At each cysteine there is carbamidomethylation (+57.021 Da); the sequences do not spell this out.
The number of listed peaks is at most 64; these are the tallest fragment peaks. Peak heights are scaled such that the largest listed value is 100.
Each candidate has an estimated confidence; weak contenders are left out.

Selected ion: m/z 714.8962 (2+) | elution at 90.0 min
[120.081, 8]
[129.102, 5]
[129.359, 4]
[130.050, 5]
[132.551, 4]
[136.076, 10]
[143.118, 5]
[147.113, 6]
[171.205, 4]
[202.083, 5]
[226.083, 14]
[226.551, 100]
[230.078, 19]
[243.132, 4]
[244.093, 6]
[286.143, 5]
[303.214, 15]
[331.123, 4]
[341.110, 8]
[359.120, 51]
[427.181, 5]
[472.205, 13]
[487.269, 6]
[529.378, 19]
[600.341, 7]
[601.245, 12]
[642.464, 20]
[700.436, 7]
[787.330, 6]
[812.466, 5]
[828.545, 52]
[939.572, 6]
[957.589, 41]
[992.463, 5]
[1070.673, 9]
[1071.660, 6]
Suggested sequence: [+42.0106]-SNDLEWLLIRK [0.95] / [+42.0106]-SNDLEWLLLRK [0.05]
Formula: C65H105N17O19; Monoisotopic mass: 1427.7773 Da; Mass error: +0.4 ppm; Observed mass: 1427.778 Da; Order taken from the database: none
Peak identities, taking the likeliest candidate: y6 828.545, b3 359.120, y7 957.589, y5 642.464, y4 529.378, int ND 230.078, y2 303.214, b2-H2O 226.083, b4 472.205, b5 601.245, y8 1070.673, b3-H2O 341.110, b6 787.330, y7-H2O 939.572, y1 147.113, b2 244.093, int ND-CO 202.083, y1-H2O 129.102, b1 130.050, int LE 243.132, a3 331.123

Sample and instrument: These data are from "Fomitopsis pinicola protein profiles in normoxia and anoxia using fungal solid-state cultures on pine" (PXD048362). Taxonomy: Fomitopsis pinicola. Enzymatic digestion was performed using trypsin. Measurements were performed with Orbitrap Exploris 480 as the instrument.